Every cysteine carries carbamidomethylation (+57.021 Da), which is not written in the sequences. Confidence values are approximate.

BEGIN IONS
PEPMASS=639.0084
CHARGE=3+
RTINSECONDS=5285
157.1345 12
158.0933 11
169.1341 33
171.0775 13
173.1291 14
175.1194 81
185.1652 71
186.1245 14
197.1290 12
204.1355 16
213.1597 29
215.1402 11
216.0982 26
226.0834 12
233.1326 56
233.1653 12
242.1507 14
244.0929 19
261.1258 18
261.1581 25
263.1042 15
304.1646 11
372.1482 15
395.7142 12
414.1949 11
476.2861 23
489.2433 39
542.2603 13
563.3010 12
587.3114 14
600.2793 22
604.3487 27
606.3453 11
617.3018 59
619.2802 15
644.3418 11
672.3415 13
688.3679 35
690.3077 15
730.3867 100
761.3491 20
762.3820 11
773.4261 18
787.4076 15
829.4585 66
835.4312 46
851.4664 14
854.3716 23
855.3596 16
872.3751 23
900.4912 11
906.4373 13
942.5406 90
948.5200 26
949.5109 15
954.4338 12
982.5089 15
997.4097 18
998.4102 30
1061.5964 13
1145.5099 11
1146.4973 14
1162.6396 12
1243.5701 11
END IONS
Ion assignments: 186.1245 (y2-H2O); 197.1290 (b2-CH4SO); 204.1355 (y2); 233.1326 (a2); 261.1258 (b2); 261.1581 (y3); 688.3679 (y7); 762.3820 (b13-H2O++); 835.4312 (y8); 948.5200 (y9); 949.5109 (b8-H2O); 1061.5964 (y10); 1162.6396 (y11)
Best hit: M[+15.9949]LINQHTLLFGEQLGGK
Conf.: 99%
Not ruled out: none in contention
Elemental formula: C85H139N23O25S
Calculated mass: 1914.0033 Da
Precursor error: +0.0 ppm
Intensity explained: 20%
Backbone bonds with an ion: 8 of 16
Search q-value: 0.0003
Protein: Protein-serine/threonine kinase (B0LL83)
Measured neutral mass: 1914.003 Da

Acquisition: Source species: Bombyx mori. Conditions of this sample: material: whole animal; time: pupa, day 3 post-pupation; stage: pupa. Protease: trypsin. MS/MS on Orbitrap Exploris 480, fragmentation by HCD.